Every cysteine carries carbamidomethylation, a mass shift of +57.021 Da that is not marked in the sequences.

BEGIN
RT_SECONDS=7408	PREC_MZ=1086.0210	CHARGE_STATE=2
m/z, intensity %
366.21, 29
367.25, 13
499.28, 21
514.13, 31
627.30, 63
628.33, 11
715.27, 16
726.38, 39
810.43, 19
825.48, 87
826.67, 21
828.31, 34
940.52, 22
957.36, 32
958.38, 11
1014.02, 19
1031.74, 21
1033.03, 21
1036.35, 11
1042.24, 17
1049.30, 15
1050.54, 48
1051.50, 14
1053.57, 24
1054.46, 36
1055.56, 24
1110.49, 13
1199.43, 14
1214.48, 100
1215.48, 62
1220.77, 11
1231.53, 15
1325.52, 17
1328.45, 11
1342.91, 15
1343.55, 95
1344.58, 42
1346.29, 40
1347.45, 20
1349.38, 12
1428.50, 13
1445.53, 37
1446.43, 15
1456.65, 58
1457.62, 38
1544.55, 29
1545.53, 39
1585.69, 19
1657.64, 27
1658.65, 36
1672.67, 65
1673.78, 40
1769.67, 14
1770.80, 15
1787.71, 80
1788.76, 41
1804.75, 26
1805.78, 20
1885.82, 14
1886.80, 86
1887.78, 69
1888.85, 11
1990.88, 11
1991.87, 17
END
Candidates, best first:
* HFVDSELECNDVVLFWR(+6.02) (high, 99%)
Modified residues: a heavy SILAC label on R17
Chemical formula: C92[13C]6H141N25O29S
Theoretical neutral mass: 2170.0249 Da
Precursor mass error: +1.2 ppm
Matched intensity: 81%
Taxon: Homo sapiens
Precursor neutral mass: 2170.027 Da
Labelled peaks:
  366.21 b3-H2O
  499.28 b4
  514.13 y3
  627.30 y4
  628.33 y4 iso1
  715.27 b6
  726.38 y5
  810.43 b7-H2O
  825.48 y6
  826.67 y6 iso1
  828.31 b7
  940.52 y7
  957.36 b8
  958.38 b8 iso1
  1054.46 y8
  1055.56 y8 iso1
  1214.48 y9
  1215.48 y9 iso1
  1231.53 b10
  1325.52 y10-H2O
  1328.45 b11-H2O
  1343.55 y10
  1344.58 y10 iso1
  1346.29 b11
  1347.45 b11 iso1
  1428.50 b12-NH3
  1445.53 b12
  1446.43 b12 iso1
  1456.65 y11
  1457.62 y11 iso1
  1544.55 b13
  1585.69 y12
  1657.64 b14
  1672.67 y13
  1673.78 y13 iso1
  1769.67 y14-H2O
  1770.80 y14-H2O iso1
  1787.71 y14
  1788.76 y14 iso1
  1804.75 b15
  1805.78 b15 iso1
  1886.80 y15
  1887.78 y15 iso1
  1990.88 b16

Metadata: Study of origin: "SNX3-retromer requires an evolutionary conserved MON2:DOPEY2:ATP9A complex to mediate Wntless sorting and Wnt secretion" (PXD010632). The biological material was derived from Homo sapiens. The study identifies interaction partners of the retromer-associated sorting nexin SNX3 in human cells to understand how SNX3-retromer sorts the Wnt chaperone Wntless. GFP, GFP-SNX3 and GFP-SNX12 expressing RPE-1 cells were SILAC-labelled, immunoisolated with GFP traps, pooled and analysed together in one multiplexed LC-MS/MS dataset. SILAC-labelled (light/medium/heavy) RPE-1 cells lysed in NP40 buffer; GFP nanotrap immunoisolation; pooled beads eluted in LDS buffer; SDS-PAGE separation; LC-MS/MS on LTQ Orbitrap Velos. Sample details: strain: RPE-1; material: cell lysate; extract: GFP nanotrap immunoprecipitation; silac channels: GFP (light), GFP-SNX3 (medium), GFP-SNX12 (heavy). Digest: trypsin. Instrument: LTQ Orbitrap Velos (fragmentation by CID). Expect fragment mass errors of up to 0.5 m/z.